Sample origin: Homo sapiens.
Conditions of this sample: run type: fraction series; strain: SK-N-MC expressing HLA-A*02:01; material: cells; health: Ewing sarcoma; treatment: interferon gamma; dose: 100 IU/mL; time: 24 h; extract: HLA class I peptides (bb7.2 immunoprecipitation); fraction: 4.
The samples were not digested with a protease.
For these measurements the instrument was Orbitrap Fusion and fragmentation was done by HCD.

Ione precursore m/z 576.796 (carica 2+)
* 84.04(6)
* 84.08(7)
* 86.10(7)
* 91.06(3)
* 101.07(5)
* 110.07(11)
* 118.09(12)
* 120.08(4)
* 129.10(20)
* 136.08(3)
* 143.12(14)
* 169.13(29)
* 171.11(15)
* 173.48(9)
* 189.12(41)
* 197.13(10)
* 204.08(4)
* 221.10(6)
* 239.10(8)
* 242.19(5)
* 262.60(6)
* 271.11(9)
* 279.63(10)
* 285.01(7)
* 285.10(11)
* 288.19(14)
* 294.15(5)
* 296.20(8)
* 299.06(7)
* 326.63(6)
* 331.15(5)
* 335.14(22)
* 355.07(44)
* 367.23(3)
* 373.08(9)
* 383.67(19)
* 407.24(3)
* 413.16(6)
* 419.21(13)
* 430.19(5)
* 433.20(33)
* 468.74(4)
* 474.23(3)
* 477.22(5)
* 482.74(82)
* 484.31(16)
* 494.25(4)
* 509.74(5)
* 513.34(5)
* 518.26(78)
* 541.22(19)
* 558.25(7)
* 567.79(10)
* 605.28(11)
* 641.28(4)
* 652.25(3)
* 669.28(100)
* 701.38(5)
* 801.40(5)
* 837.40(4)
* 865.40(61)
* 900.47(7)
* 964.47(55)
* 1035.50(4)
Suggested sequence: HM(ox)QQQPVVAV, 99%
PTMs: oxidation on M2
Theoretical neutral mass: 1151.5757 Da
Explained intensity: 76%
Observed mass: 1151.577 Da
Order not shown by the fragments: H1-M2
Ions assigned: 118.09 is y1, 189.12 is y2, 288.19 is y3, 484.31 is y5, 285.10 is b2, 413.16 is b3, 541.22 is b4, 669.28 is b5, 335.14 is b5(2+), 383.67 is b6(2+), 865.40 is b7, 433.20 is b7(2+), 964.47 is b8, 482.74 is b8(2+), 1035.50 is b9, 518.26 is b9(2+), 171.11 is y2-H2O, 221.10 is b2-CH4SO, 477.22 is b4-CH4SO, 605.28 is b5-CH4SO, 652.25 is b5-NH3, 326.63 is b5-NH3(2+), 801.40 is b7-CH4SO, 900.47 is b8-CH4SO, 474.23 is b8-NH3(2+), 509.74 is b9-NH3(2+), 641.28 is a5, 837.40 is a7, 567.79 is p-H2O(2+), 169.13 is int(PV-CO), 197.13 is int(PV), 296.20 is int(PVV), 367.23 is int(PVVA), 84.04 is Q-NH3 immonium, 101.07 is Q immonium, 110.07 is H immonium